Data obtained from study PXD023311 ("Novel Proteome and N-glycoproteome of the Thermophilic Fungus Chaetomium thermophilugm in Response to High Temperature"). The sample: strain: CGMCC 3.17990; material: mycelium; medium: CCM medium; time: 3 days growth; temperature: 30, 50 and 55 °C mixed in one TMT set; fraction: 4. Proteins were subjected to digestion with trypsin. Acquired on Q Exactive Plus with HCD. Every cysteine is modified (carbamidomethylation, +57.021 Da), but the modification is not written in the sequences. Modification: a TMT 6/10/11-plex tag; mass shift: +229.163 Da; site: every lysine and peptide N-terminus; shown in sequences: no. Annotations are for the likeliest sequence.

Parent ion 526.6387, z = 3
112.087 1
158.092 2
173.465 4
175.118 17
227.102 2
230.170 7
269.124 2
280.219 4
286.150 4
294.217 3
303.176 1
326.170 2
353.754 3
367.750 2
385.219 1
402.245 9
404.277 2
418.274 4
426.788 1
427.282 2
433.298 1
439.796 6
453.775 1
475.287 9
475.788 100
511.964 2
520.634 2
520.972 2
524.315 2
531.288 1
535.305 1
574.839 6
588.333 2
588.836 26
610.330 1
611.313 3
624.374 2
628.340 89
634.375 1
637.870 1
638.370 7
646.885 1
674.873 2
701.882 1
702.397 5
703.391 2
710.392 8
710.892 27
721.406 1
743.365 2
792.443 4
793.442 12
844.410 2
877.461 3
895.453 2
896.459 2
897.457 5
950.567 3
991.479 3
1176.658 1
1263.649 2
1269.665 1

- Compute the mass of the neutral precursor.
  Using (m/z − 1.00728) × 3, the mass is 1576.894 Da.

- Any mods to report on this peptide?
  Nope.

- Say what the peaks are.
  175.118 y1+; 303.176 y2+; 402.245 y3+; 531.288 y4+; 628.340 y5+; 743.365 y6+; 844.410 y7+; 991.479 y8+; 294.217 b1++; 367.750 b2++; 418.274 b3++; 950.567 b4+; 475.788 b4++; 524.315 b5++; 1176.658 b6+; 588.836 b6++; 638.370 b7++; 702.397 b8++; 158.092 y1-NH3+; 286.150 y2-NH3+; 385.219 y3-NH3+; 610.330 y5-H2O+; 611.313 y5-NH3+; 520.634 precursor-H2O+++; 227.102 int PE; 326.170 int PEV; 112.087 R-NH3 immonium; 230.170 tag ion; 520.972 precursor-H2O+++ iso1

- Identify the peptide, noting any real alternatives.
  1. KFTDPEVQR: 99%

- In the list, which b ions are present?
  b1, b2, b3, b4, b5, b6, b7 and b8.

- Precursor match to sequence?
  Compared with the calculated m/z (526.6399), the error amounts to -2.3 ppm.

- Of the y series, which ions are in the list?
  y1, y2, y3, y4, y5, y6, y7 and y8.